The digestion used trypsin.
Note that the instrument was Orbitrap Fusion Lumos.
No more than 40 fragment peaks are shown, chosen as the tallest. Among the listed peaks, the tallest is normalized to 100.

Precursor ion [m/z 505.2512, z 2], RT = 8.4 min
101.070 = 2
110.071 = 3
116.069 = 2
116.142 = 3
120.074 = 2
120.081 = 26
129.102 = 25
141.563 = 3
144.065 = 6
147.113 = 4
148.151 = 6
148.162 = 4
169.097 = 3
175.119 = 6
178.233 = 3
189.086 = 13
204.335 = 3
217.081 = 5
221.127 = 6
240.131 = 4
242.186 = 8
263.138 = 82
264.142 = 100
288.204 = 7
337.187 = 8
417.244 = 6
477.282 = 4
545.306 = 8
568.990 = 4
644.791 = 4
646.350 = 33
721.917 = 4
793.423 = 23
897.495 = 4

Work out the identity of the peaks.
y1 175.119
y2 288.204
y3 417.244
y4 545.306
y5 646.350
y6 793.423
b2 217.081
a2 189.086
immonium Q 101.070
immonium F 120.081

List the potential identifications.
DTFTQELR (0.99)

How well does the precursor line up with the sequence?
The calculated m/z comes out at 505.2511, for an error of +0.2 ppm.

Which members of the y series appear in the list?
y1, y2, y3, y4, y5 and y6.

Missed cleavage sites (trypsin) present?
No missed sites.